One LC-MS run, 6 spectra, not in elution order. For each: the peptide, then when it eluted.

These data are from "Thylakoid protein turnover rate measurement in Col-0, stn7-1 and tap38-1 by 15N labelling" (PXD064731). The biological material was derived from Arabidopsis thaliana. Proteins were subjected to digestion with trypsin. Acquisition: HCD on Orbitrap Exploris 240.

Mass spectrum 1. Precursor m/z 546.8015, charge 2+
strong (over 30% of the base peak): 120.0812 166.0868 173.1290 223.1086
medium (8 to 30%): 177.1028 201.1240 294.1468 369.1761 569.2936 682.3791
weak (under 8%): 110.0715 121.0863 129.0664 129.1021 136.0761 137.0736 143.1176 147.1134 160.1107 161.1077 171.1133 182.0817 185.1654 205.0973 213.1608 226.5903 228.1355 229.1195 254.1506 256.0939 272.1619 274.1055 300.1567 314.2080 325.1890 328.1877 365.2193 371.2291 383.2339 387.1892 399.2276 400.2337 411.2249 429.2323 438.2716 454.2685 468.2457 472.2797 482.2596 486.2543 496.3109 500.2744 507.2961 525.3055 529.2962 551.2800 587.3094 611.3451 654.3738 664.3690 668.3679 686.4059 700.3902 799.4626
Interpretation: TVIDASLVAGF
Probability correct: 0.99
Fragment annotation:
ion	m/z
imm(F)	120.0812
imm(F) 13C	121.0863
internal AG	129.0664
internal VA-CO	143.1176
y1	166.0868
internal VA	171.1133
a2	173.1290
internal VI-CO	185.1654
b2	201.1240
y2-H2O	205.0973
internal VI	213.1608
y2	223.1086
internal VAG	228.1355
internal ID	229.1195
internal ASL-H2O	254.1506
internal DAS-H2O	256.0939
internal ASL	272.1619
internal DAS	274.1055
y3	294.1468
internal IDA	300.1567
b3	314.2080
internal VID	328.1877
internal ASLV	371.2291
internal IDAS	387.1892
internal VIDA	399.2276
b4-H2O	411.2249
b4	429.2323
a5	472.2797
b5-H2O	482.2596
b5	500.2744
b6-H2O	569.2936
b6	587.3094
y7	664.3690
b7-H2O	682.3791
b7	700.3902
b8	799.4626
RT (min): 75.7

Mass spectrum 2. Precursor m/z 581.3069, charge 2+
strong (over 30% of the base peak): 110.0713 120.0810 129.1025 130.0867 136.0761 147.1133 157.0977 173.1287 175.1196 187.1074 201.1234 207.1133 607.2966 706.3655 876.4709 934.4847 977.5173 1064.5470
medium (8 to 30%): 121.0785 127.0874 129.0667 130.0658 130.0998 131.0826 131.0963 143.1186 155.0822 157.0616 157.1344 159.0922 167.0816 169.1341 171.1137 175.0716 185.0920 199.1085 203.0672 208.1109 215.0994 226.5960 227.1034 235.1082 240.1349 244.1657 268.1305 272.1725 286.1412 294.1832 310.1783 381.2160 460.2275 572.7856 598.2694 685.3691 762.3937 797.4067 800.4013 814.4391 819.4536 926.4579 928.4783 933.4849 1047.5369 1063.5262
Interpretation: PSTGLVFGNNR
Probability correct: 0.99
Fragment annotation:
ion	m/z
imm(F)	120.0810
a2	157.0977
b2-H2O	167.0816
y1	175.1196
b2	185.0920
b3-H2O	268.1305
b3	286.1412
y4	460.2275
y5	607.2966
y6	706.3655
y7	819.4536
y8	876.4709
y9	977.5173
y10	1064.5470
RT (min): 28.9

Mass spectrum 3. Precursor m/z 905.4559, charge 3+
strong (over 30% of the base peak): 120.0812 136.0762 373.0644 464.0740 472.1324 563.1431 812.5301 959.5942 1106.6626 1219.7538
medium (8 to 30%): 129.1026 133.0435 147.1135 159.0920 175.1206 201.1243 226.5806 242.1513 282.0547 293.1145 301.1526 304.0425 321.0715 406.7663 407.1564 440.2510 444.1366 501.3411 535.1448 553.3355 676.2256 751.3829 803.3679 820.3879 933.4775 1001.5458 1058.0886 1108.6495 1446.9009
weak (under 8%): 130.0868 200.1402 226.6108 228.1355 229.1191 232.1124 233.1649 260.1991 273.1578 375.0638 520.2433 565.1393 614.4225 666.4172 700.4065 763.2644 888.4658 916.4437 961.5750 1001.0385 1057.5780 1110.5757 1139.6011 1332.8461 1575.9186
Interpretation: C[+39.9949]C[+57.0215]C[+57.0215]VISGGVYENLLFFPTIQLIK
Probability correct: 0.90
Fragment annotation:
ion	m/z
imm(F)	120.0812
y1-H2O	129.1026
y1-NH3	130.0868
imm(C(cam))	133.0435
imm(Y)	136.0762
y1	147.1135
internal NL-CO	200.1402
internal IS	201.1243
internal NL	228.1355
internal IQ	242.1513
y2	260.1991
internal YE	293.1145
internal SGGV	301.1526
b2	304.0425
internal C[+57.0215]C[+57.0215]	321.0715
y7++	406.7663
internal YEN	407.1564
internal PTIQ	440.2510
b3	464.0740
y4	501.3411
internal YENL	520.2433
a4	535.1448
internal PTIQL	553.3355
b4	563.1431
y5	614.4225
internal PTIQLI	666.4172
b5	676.2256
b6	763.2644
y7	812.5301
y8	959.5942
y9	1106.6626
y10	1219.7538
y11	1332.8461
y13	1575.9186
RT (min): 109.9

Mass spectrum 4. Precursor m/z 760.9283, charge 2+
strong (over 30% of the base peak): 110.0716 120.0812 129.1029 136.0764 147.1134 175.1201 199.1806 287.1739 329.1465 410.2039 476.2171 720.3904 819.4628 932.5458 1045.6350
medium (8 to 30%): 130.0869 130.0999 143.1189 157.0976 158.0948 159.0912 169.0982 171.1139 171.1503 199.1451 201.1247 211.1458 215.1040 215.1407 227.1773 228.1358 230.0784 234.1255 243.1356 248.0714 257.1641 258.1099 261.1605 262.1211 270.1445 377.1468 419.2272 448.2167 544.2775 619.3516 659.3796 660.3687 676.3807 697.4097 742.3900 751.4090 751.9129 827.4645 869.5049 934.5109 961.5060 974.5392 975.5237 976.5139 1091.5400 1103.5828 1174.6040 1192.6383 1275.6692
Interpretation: VN[+0.9840]NFILVTSLGTNK
Probability correct: 0.98
Fragment annotation:
ion	m/z
imm(F)	120.0812
y1-H2O	129.1029
y1-NH3	130.0869
y1	147.1134
b2	215.1040
y2	261.1605
b3	329.1465
internal N[+0.9840]NF	377.1468
y4	419.2272
b4	476.2171
y6	619.3516
y7	720.3904
prec-H2O++	751.9129
y8	819.4628
y9	932.5458
y10	1045.6350
RT (min): 58.8

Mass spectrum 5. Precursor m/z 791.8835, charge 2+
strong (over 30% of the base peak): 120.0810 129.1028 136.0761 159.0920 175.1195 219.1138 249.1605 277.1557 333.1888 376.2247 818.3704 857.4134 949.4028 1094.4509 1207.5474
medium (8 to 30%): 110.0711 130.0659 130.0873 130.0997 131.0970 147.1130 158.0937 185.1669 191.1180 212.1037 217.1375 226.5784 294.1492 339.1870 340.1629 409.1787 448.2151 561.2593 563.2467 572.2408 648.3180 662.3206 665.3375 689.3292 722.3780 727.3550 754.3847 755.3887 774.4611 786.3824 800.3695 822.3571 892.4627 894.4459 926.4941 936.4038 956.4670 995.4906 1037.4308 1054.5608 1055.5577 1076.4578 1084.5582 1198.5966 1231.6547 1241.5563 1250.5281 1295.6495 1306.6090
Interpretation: LYVLGTNC[+57.0215]VDN[+0.9840]GTR
Probability correct: 0.99
Fragment annotation:
ion	m/z
imm(Y)	136.0761
y1-NH3	158.0937
y1	175.1195
a2	249.1605
b2	277.1557
y3	333.1888
b3	376.2247
y4	448.2151
y5	563.2467
y6	662.3206
y7	822.3571
y9	1037.4308
y10-H2O	1076.4578
y10	1094.4509
y11	1207.5474
y12	1306.6090
RT (min): 40.8

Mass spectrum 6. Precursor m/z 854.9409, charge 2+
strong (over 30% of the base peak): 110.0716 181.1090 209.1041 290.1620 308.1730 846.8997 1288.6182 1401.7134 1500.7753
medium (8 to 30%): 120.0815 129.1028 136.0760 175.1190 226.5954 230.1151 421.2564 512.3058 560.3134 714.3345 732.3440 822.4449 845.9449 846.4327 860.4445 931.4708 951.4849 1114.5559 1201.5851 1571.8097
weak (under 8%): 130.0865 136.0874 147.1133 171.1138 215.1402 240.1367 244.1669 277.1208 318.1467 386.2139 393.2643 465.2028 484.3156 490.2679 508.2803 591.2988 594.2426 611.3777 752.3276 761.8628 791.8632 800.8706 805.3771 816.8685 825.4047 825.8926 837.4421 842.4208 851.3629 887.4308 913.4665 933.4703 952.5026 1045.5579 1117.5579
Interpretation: HAVLSSYEYVSQGLR
Probability correct: 0.99
Fragment annotation:
ion	m/z
imm(H)	110.0716
imm(Y)	136.0760
internal AV	171.1138
y1	175.1190
a2	181.1090
b2	209.1041
b3-H2O	290.1620
b3	308.1730
a4	393.2643
b4	421.2564
b5	508.2803
y5	560.3134
y7	822.4449
prec-H2O++	845.9449
prec-NH3++	846.4327
b8	887.4308
y8-H2O	933.4703
y8	951.4849
y9	1114.5559
y10	1201.5851
y11	1288.6182
y12	1401.7134
y13	1500.7753
y14	1571.8097
RT (min): 36.8